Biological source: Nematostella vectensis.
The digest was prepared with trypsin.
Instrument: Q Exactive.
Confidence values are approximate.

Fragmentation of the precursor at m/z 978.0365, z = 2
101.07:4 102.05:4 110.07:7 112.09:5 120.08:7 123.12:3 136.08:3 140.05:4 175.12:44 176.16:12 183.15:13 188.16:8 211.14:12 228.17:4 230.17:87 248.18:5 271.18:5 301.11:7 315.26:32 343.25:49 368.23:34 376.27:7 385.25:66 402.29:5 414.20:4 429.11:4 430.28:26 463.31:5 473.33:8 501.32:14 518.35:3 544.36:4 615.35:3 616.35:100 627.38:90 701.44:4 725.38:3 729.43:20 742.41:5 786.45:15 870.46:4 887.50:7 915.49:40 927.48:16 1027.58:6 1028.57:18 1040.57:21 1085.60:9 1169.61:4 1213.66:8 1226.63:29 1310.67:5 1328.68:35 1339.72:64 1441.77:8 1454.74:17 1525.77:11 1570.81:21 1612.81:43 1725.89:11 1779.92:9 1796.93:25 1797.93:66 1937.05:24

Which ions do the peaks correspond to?
175.12 -> y1, 385.25 -> y3, 627.38 -> y5, 742.41 -> y6, 870.46 -> y7, 927.48 -> y8, 1040.57 -> y9, 1169.61 -> y10, 1226.63 -> y11, 1339.72 -> y12, 1454.74 -> y13, 1525.77 -> y14, 1612.81 -> y15, 343.25 -> b1, 430.28 -> b2, 501.32 -> b3, 616.35 -> b4, 729.43 -> b5, 786.45 -> b6, 915.49 -> b7, 1028.57 -> b8, 1085.60 -> b9, 1213.66 -> b10, 1328.68 -> b11, 1441.77 -> b12, 1570.81 -> b13, 271.18 -> y2-NH3, 368.23 -> y3-NH3, 725.38 -> y6-NH3, 1310.67 -> b11-H2O, 315.26 -> a1, 402.29 -> a2, 473.33 -> a3, 701.44 -> a5, 887.50 -> a7, 183.15 -> internal PI-CO, 211.14 -> internal PI, 301.11 -> internal GQD, 414.20 -> internal LGQD, 101.07 -> imm Q, 102.05 -> imm E, 112.09 -> imm R-NH3, 230.17 -> intact tag

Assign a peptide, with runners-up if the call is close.
  [TMT6plex]-LSADLGELGQDLEPIR	99%

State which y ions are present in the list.
y1, y3, y5, y6, y7, y8, y9, y10, y11, y12, y13, y14 and y15.

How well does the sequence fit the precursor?
The computed m/z is 978.0360; the error is therefore +0.5 ppm.

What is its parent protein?
Huntingtin (NEMVEDRAFT_v1g196942, A7RGU1), residues 511 to 526.

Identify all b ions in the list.
b1, b2, b3, b4, b5, b6, b7, b8, b9, b10, b11, b12 and b13.